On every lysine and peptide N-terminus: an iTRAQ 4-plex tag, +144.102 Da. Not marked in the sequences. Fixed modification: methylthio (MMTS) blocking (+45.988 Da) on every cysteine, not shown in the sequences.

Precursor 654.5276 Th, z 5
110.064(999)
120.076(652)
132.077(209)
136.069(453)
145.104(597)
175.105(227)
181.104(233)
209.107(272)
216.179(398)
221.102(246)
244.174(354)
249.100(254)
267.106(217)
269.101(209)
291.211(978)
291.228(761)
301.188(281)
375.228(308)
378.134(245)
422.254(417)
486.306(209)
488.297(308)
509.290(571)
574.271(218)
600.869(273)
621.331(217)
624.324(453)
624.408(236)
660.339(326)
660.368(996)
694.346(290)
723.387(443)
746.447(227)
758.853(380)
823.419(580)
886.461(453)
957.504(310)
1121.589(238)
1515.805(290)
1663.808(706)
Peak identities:
mz,ion
291.211,y1 +K
422.254,y2 +M
509.290,y3 +S
624.324,y4 +D
723.387,y5 +V
886.461,y6 +Y
244.174,b1 +V
488.297,b3 +MI
660.339,b5 +GD
823.419,b6 +Y
1121.589,b9 +LGQ
694.346,b11++ +HE
758.853,b12++ +E
1663.808,b13 +F
216.179,a1
Best match: VMIGDYLGQHEEFPLAVMHAYVDSMK
P(correct): 99%
Other possibilities: none
Modified residues: only the fixed ones
Elemental formula: C142[13C]6H226N34[15N]2O41S3
Calculated mass: 3267.6010 Da

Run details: Source organism: Arabidopsis thaliana. Sample conditions: material: root; fraction: SCX fraction 48. The digestion used trypsin. Acquisition instrument: TripleTOF 5600.